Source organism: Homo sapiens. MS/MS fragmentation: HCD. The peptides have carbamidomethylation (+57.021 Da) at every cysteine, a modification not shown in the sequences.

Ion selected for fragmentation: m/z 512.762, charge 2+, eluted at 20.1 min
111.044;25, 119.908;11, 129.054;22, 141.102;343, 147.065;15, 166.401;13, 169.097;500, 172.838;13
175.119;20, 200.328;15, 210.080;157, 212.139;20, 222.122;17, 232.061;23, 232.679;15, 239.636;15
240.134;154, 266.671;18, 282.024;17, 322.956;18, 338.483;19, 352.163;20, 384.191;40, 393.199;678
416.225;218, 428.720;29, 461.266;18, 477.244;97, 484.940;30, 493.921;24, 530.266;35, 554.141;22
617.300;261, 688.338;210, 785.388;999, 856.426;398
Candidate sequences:
* APAPASNPSGR | 99%
Chemical formula: C42H69N15O15
Bond coverage: 8 of 10
From protein: TOM1-like protein 2 (TOM1L2, Q6ZVM7)
Protein positions: 484-494
Taxon: Homo sapiens
Measured neutral mass: 1023.509 Da
Order not fixed by the main ion series: P8-G10
Matched peaks:
  141.102 a2
  169.097 b2
  175.119 y1
  212.139 a3
  222.122 b3-18
  240.134 b3
  384.191 y8-18^2+
  393.199 y8^2+
  416.225 y4
  428.720 y9^2+
  477.244 y10^2+
  530.266 y5
  617.300 y6
  688.338 y7
  785.388 y8
  856.426 y9